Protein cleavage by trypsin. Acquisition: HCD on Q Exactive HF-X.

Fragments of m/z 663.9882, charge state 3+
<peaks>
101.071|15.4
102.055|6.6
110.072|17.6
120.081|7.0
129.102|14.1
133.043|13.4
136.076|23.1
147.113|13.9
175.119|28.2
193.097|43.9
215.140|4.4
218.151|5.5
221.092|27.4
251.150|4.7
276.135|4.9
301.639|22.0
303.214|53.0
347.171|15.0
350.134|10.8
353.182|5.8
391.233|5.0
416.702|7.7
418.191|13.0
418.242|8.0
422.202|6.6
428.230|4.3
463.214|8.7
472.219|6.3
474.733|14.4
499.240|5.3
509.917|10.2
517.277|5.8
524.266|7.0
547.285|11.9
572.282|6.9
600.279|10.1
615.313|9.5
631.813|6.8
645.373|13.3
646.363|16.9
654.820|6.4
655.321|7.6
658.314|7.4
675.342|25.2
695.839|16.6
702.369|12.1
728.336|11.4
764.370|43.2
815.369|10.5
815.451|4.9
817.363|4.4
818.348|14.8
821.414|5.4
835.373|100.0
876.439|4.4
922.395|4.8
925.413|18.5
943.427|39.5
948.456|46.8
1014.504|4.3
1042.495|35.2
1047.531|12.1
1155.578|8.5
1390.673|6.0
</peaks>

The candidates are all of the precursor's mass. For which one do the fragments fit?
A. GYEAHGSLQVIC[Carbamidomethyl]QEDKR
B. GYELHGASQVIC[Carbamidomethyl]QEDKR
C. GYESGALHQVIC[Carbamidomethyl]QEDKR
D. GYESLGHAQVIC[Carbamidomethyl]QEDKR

B; GYELHGASQVIC[Carbamidomethyl]QEDKR.

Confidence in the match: 0.99
Peak assignments: 175.12 y1, 303.21 y2, 418.24 y3, 547.29 y4, 675.34 y5, 835.37 y6, 418.19 y6^2, 948.46 y7, 474.73 y7^2, 1047.53 y8, 524.27 y8^2, 631.81 y10^2, 1390.67 y12, 695.84 y12^2, 764.37 y13^2, 221.09 b2, 350.13 b3, 463.21 b4, 600.28 b5, 728.34 b7, 815.37 b8, 943.43 b9, 472.22 b9^2, 1042.50 b10, 1155.58 b11, 658.31 b12^2, 817.36 y6-H2O, 818.35 y6-NH3, 925.41 b9-H2O, 193.10 a2, 572.28 a5, 1014.50 a10, 251.15 LH internal, 101.07 immonium Q, 102.06 immonium E, 110.07 immonium H, 133.04 immonium C(cam), 136.08 immonium Y